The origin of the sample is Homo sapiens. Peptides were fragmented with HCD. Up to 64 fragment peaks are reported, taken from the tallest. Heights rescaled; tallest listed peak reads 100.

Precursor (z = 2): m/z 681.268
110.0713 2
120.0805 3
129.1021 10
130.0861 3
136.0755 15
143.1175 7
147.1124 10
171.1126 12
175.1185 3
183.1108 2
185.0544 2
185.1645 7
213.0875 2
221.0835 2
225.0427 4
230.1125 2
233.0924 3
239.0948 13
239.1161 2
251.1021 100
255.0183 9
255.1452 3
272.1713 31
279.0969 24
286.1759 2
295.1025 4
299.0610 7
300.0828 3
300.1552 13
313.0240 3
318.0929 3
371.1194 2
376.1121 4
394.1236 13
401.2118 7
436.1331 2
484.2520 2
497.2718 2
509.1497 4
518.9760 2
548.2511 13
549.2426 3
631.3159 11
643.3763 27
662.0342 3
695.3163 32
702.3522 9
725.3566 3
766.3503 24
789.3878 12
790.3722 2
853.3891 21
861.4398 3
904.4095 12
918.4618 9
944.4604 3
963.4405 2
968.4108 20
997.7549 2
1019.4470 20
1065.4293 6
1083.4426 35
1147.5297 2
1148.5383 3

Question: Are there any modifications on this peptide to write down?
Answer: Yes. To report: oxidation on M8.

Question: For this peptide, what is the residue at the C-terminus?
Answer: Arginine, i.e. R.

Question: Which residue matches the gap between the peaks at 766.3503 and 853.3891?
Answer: Gap: 87.0388 | Match: serine (S) | Residue mass: 87.0320

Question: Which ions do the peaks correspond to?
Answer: 251.1021 a2, 1083.4426 y9, 695.3163 y5, 272.1713 y2, 766.3503 y6, 279.0969 b2, 853.3891 y7, 1019.4470 y9-CH4SO, 968.4108 y8, 136.0755 immonium Y, 548.2511 y4, 394.1236 b3, 789.3878 y7-CH4SO, 904.4095 y8-CH4SO, 631.3159 y5-CH4SO, 702.3522 y6-CH4SO, 401.2118 y3, 1065.4293 y9-H2O, 376.1121 b3-H2O, 509.1497 b4, 175.1185 y1, 120.0805 immonium F, 255.1452 y2-NH3, 318.0929 internal DDS, 300.0828 internal DDS-H2O, 484.2520 y4-CH4SO

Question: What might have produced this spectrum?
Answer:
1. DYDDSAFM[Oxidation]EPR | high, 99%